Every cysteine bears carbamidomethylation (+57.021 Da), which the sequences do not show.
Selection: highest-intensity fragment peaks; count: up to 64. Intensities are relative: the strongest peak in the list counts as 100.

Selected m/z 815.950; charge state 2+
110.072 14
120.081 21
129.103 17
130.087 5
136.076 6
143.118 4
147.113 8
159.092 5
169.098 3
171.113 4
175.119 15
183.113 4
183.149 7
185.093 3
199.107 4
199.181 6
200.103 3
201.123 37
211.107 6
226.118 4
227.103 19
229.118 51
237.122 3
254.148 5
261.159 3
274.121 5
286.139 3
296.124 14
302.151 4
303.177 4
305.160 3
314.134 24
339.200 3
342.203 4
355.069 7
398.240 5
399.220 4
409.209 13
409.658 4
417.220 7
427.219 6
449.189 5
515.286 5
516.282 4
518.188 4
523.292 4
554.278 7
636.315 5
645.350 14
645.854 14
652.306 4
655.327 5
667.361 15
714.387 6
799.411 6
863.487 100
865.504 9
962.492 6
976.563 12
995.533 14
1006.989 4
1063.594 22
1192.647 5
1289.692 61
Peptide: EVLPESLPVLHNQR, probability 99%
Calculated monoisotopic mass: 1629.8839 Da; From protein: HAUS augmin-like complex subunit 6 (HAUS6, Q7Z4H7); Residues: 619-632; Organism: Homo sapiens
Interpreted peaks:
mz,ion
175.119,y1 +R
303.177,y2 +Q
417.220,y3 +N
554.278,y4 +H
667.361,y5 +L
863.487,y7 +PV
976.563,y8 +L
1063.594,y9 +S
1192.647,y10 +E
1289.692,y11 +P
645.350,y11(2+)
229.118,b2 +EV
342.203,b3 +L
655.327,b6 +PES
523.292,y9-18(2+)
211.107,b2-18
201.123,a2
199.107,internal PE-28
227.103,internal PE
296.124,internal PES-18
314.134,internal PES
427.219,internal LPES
110.072,Imm-H
645.854,y11(2+) isotope

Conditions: Sample from Homo sapiens. Conditions of this sample: strain: HEK293T; material: cells; method: Q Exactive, data-dependent MS/MS. Digest: trypsin. Fragmentation | HCD.